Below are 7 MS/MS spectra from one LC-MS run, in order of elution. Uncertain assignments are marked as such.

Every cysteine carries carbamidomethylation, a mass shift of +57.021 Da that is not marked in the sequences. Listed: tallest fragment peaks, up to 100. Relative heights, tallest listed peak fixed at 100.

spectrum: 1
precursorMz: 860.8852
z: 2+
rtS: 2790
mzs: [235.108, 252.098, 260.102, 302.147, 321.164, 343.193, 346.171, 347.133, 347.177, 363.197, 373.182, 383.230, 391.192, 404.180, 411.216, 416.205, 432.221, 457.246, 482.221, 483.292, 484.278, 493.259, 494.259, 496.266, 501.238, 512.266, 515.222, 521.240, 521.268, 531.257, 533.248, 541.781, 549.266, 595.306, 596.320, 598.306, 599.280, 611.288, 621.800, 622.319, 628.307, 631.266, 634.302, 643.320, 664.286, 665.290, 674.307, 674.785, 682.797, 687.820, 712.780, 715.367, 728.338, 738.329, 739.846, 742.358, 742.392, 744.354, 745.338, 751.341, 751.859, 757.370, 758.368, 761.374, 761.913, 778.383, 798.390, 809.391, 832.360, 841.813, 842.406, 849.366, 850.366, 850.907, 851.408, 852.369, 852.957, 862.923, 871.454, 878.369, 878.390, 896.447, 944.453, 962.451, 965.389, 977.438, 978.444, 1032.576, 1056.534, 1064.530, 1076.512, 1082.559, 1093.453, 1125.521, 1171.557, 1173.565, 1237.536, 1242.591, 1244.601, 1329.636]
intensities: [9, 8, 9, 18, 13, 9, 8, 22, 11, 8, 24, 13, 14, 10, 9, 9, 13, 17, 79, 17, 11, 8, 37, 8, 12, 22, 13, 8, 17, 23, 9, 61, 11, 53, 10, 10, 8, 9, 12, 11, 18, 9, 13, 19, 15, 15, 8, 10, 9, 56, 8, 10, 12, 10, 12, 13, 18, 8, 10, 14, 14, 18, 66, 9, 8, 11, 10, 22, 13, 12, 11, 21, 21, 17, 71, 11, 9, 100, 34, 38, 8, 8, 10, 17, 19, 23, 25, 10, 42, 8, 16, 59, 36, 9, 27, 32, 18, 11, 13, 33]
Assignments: 687.820 y11(2+) | 1093.453 y8 | 347.133 b3 | 850.366 y6 | 965.389 y7 | 628.307 b6 | 515.222 b5 | 832.360 y6-H2O | 501.238 y3 | 852.369 p-NH3(2+) | 611.288 b6-NH3
Best hit: MTNPAIQN(+0.98)DFSYYR
Assignment confidence: about even
Alternatives: nothing close

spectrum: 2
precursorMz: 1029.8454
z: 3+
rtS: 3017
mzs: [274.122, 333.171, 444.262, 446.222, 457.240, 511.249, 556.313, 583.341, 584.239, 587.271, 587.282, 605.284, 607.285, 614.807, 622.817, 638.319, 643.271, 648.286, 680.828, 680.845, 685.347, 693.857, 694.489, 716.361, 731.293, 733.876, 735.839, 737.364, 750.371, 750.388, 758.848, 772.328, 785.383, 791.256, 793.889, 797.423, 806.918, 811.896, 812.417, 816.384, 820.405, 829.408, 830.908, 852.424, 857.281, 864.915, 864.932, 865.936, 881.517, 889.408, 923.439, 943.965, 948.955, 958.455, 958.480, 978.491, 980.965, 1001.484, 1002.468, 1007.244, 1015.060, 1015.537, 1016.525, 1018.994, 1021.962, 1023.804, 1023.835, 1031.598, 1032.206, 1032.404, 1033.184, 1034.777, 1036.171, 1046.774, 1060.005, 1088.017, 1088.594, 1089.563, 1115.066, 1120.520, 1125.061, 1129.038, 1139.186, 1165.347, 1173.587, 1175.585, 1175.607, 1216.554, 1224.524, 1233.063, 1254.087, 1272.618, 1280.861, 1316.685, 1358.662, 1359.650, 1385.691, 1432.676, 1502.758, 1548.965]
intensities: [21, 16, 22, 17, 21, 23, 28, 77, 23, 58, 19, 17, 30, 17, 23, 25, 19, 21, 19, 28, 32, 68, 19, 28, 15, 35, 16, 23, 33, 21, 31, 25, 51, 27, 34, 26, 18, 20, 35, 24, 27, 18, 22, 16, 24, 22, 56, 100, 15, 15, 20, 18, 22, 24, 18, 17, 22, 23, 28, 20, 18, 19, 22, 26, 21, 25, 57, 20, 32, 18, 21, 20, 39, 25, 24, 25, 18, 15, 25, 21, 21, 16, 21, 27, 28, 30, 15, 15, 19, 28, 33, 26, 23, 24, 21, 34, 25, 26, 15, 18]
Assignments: 583.341 y5 | 1023.835 p-NH3(3+) | 864.932 b19(2+) | 785.383 b17-NH3(2+) | 793.889 b17(2+) | 750.371 b16(2+) | 1173.587 y11 | 820.405 b18-H2O(2+) | 1272.618 b14 | 1115.066 y22-H2O(2+) | 1385.691 b15 | 622.817 y12(2+) | 948.955 b21-NH3(2+) | 1358.662 y13 | 587.282 b13(2+) | 1015.537 y9 | 829.408 b18(2+) | 1129.038 b25-NH3(2+)
Best hit: VGGTKPAGGDFGEVLNSAANASATTTEPLPEK with an M+1 precursor
Assignment confidence: more likely than not
Alternatives: VGGTKPAGGDFGEVLNSAAN(+0.98)ASATTTEPLPEK (less likely)

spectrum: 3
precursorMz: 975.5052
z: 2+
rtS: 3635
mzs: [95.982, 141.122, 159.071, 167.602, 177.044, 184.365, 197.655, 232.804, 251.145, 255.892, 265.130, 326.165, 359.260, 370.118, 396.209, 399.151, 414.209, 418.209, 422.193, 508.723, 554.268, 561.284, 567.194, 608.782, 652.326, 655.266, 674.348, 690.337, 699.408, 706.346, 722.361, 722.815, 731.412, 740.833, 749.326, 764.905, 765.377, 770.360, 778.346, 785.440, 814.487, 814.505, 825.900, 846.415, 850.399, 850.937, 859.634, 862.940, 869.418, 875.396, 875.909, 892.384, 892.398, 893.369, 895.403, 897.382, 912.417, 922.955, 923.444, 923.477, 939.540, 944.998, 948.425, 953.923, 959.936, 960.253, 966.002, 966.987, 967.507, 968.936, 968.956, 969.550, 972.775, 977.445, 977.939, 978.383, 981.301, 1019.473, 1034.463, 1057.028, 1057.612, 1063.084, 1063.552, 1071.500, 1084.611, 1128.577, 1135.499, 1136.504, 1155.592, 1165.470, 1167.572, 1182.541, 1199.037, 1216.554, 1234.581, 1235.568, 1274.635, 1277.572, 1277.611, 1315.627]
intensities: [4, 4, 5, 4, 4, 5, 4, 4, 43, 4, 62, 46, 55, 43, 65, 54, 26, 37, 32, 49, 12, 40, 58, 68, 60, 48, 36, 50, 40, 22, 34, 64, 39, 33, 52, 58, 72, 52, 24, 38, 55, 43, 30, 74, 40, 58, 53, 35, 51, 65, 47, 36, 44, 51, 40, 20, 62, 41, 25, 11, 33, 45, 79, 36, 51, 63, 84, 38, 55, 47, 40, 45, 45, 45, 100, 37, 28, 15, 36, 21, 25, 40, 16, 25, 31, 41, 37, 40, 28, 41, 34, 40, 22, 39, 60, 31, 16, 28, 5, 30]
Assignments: 966.002 p-H2O(2+) | 608.782 b11-H2O(2+) | 396.209 b3-H2O | 1234.581 b11 | 359.260 y3 | 690.337 b5 | 508.723 b9-H2O(2+) | 969.550 y9-NH3 | 814.505 y7 | 561.284 b4 | 1136.504 b10 13C | 1216.554 b11-H2O | 1135.499 b10 | 892.384 b7 | 1034.463 b9 | 414.209 b3 | 1057.612 y10
Best hit: HLYFESDAATVNEIVLK with an M+1 precursor
Assignment confidence: almost certain
Alternatives: nothing close
Calculated mass: 1947.9942 Da

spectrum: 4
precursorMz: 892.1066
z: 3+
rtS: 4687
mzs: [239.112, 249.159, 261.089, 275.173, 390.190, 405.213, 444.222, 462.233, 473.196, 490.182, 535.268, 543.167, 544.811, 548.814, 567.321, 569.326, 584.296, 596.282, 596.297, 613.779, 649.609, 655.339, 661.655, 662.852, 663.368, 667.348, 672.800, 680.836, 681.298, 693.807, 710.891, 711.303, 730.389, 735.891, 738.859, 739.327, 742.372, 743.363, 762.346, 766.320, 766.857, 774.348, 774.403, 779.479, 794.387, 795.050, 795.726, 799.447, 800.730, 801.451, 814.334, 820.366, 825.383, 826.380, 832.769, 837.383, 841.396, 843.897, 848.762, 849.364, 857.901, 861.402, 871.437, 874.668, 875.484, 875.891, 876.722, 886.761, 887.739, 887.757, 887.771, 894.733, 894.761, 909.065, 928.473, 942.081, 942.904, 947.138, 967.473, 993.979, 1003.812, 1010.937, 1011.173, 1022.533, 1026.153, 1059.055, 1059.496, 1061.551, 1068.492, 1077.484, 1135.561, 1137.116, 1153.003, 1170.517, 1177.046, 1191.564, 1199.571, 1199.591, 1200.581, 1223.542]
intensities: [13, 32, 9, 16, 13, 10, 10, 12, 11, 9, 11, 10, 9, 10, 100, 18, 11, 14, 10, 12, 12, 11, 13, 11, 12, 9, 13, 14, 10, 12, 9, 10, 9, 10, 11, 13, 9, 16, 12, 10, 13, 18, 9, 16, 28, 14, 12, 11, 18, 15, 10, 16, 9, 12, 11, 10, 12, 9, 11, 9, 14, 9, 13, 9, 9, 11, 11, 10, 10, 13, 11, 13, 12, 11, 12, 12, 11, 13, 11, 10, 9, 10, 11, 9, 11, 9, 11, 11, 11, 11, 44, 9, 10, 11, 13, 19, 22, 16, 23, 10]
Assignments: 567.321 y5 | 1135.561 y21(2+) | 249.159 a2 | 779.479 y7 | 820.366 b7 | 1199.591 y22(2+) | 462.233 b4 | 1059.496 b10-H2O | 662.852 y12(2+) | 1077.484 b10 | 405.213 b3 | 444.222 b4-H2O
Best hit: YIQGGDWGSLICTNMAQLVPSHVK
Assignment confidence: more likely than not
Alternatives: nothing close

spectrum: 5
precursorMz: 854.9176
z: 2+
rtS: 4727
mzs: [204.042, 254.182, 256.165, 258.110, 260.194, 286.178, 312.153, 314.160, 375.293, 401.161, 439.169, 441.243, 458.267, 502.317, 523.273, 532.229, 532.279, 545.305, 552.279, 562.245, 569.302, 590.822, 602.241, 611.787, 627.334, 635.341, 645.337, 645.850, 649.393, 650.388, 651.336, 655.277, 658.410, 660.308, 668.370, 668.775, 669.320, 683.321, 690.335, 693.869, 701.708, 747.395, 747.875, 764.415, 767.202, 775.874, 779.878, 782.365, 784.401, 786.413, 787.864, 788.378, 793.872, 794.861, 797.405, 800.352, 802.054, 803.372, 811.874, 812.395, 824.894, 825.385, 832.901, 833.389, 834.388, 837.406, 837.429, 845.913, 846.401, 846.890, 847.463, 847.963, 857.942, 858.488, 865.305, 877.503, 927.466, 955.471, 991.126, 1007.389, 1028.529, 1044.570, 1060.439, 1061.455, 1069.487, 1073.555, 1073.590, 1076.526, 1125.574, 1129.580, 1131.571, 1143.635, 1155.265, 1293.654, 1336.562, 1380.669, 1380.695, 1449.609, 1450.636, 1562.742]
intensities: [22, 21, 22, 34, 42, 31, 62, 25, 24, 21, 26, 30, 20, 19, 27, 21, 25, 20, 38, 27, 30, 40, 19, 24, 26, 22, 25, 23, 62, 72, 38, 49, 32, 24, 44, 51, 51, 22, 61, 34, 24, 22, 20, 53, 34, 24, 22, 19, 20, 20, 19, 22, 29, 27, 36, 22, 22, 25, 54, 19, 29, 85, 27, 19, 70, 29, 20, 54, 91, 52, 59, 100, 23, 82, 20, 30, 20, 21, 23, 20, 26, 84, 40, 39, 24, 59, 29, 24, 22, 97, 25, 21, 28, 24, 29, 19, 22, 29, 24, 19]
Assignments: 1129.580 y9 | 846.401 p-NH3(2+) | 649.393 y5 | 312.153 b3-H2O | 690.335 y11(2+) | 845.913 p-H2O(2+) | 764.415 y6 | 260.194 y2 | 1060.439 b9 | 797.405 y13(2+) | 877.503 y7 | 1336.562 b11 | 562.245 b5-H2O | 1028.529 y8 | 747.395 y6-NH3 | 502.317 y4 | 1562.742 b13
Best hit: DTISYTELDFELIK with a sodium ion in place of a proton (+21.982 Da) (unlocalised)
Assignment confidence: highly likely
Alternatives: nothing close

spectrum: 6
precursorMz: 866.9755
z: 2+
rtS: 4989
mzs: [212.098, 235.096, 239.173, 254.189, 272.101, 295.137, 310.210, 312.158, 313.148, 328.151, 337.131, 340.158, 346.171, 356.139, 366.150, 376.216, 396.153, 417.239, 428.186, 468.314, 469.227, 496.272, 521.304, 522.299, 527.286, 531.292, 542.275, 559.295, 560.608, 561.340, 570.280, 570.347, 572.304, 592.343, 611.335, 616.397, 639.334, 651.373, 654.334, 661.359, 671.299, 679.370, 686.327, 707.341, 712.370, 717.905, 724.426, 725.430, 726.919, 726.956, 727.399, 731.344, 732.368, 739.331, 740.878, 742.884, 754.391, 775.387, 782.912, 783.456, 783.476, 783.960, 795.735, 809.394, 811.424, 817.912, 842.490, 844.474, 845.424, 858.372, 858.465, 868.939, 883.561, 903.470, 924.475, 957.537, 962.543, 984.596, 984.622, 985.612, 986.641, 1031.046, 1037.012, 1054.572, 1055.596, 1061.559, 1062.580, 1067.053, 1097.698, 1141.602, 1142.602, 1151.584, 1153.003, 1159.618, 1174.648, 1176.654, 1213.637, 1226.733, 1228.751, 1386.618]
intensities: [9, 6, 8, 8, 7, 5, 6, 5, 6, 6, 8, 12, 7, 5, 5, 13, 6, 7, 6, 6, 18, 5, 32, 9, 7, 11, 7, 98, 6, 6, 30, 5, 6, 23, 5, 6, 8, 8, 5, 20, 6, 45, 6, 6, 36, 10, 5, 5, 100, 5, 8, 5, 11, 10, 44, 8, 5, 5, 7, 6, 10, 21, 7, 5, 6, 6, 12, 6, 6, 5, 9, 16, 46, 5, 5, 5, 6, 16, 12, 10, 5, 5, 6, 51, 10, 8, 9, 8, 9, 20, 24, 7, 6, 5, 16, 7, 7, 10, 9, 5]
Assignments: 559.295 y4 | 1054.572 y9 | 679.370 b7 | 740.878 y14(2+) | 712.370 y13(2+) | 521.304 b5 | 1142.602 y10 13C | 592.343 b6 | 1141.602 y10 | 661.359 b7-H2O | 1174.648 b12 | 842.490 y7 | 340.158 internal GPNA | 732.368 y14-NH3(2+) | 858.465 p-NH3(2+) | 1061.559 b11 | 542.275 y4-NH3 | 310.210 b3 | 496.272 internal PDGLI
Best hit: (+26.02)-LLGPNASPDGLIPWTR
Assignment confidence: highly likely
Alternatives: nothing close
Calculated mass: 1731.9308 Da

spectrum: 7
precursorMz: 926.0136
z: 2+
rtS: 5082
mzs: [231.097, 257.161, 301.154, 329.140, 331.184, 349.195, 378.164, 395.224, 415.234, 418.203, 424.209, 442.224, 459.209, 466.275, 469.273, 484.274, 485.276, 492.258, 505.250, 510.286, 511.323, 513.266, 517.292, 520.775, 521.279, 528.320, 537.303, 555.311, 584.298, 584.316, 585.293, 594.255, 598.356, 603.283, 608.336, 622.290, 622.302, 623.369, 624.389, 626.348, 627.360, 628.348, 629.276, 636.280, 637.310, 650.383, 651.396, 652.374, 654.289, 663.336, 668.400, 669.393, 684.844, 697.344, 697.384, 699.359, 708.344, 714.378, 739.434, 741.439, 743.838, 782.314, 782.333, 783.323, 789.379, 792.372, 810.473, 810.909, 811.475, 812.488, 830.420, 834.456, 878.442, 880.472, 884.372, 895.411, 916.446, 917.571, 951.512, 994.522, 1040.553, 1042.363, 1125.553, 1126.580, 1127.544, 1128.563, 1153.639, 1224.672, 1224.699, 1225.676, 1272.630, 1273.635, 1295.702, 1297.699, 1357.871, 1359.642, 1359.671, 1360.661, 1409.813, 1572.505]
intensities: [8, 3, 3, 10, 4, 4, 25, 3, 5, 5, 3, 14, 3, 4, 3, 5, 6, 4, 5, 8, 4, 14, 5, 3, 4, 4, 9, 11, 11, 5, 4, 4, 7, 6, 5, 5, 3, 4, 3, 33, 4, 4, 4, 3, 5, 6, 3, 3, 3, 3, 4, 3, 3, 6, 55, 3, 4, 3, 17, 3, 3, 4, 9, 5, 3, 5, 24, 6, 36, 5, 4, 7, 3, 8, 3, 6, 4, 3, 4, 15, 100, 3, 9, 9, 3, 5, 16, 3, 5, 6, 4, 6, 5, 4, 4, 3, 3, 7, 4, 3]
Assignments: 1040.553 y9 | 697.384 b8 | 811.475 b9 13C | 626.348 b7 | 810.473 b9 | 1153.639 y10 | 442.224 b5 | 555.311 b6 | 537.303 b6-H2O | 598.356 a7 | 1225.676 y11 13C | 505.250 y4 | 1295.702 y12 | 608.336 b7-H2O | 521.279 y9(2+) 13C | 1224.672 y11 | 669.393 a8 | 520.775 y9(2+)
Best hit: LDAAALAALPPLLDAVCR with an M+1 precursor
Assignment confidence: highly likely
Alternatives: nothing close
Calculated mass: 1849.0132 Da

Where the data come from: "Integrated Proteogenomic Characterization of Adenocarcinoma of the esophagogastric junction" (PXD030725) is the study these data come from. The sample originates from Homo sapiens. Experimental condition: material: esophagogastric junction tissue. Digestion protease: trypsin. MS instrument: autoflex.